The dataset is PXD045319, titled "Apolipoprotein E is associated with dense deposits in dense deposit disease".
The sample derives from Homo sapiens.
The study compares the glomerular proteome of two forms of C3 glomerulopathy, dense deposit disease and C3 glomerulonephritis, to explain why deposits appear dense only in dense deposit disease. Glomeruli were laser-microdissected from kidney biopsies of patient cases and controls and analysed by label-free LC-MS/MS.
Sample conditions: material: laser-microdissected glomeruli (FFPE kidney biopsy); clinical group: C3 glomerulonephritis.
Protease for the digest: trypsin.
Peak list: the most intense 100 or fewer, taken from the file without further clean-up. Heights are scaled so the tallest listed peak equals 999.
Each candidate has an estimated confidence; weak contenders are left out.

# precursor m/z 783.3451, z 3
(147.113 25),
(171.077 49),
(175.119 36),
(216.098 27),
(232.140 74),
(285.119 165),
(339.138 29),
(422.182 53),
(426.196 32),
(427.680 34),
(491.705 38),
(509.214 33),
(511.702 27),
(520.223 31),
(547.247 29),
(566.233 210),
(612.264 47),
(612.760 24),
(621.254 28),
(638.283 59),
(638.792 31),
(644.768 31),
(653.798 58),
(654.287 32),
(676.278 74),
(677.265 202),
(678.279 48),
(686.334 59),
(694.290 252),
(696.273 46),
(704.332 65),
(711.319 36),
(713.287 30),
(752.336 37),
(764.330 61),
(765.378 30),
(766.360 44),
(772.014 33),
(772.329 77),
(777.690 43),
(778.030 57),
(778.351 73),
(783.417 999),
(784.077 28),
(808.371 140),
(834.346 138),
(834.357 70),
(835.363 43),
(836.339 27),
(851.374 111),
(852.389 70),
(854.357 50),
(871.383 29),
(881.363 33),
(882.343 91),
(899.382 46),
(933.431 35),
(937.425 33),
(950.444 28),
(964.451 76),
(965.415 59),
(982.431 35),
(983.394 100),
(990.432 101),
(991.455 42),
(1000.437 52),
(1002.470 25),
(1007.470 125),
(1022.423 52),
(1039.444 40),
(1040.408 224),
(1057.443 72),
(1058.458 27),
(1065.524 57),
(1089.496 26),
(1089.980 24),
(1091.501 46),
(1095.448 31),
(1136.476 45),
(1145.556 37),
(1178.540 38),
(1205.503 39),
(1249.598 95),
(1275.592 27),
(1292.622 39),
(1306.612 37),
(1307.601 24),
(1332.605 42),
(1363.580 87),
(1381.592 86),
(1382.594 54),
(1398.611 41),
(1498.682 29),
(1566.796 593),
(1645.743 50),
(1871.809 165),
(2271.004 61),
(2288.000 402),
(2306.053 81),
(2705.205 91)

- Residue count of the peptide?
  22 residues in total.

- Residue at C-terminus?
  Glutamate [E].

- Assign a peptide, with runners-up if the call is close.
  QSESSHGWTGPSTGVRQGSHHE
Chance of being right: 0.90
Close rivals: none found

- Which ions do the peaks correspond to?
  694.290 (y(6)), 1040.408 (b(10)-NH3), 566.233 (y(5)), 677.265 (y(6)-NH3), 285.119 (y(2)), 983.394 (b(9)-NH3), 882.343 (b(8)-NH3), 1381.592 (b(14)-H2O), 676.278 (y(6)-H2O), 1057.443 (b(10)), 778.030 (p-NH3+++ isotope), 1382.594 (b(14)-H2O isotope), 422.182 (y(3)), 1000.437 (b(9)), 612.264 (b(12)-H2O++), 696.273 (b(7)-NH3), 899.382 (b(8)), 1136.476 (b(11)-H2O), 777.690 (p-NH3+++), 1039.444 (b(10)-H2O), 491.705 (b(9)-H2O++), 509.214 (y(4)), 881.363 (b(8)-H2O), 520.223 (b(10)-H2O++), 713.287 (b(7)), 339.138 (y(6)-NH3++), 1498.682 (b(15)), 950.444 (y(18)-NH3++), 621.254 (b(12)++), 216.098 (b(2)), 1002.470 (y(19)++)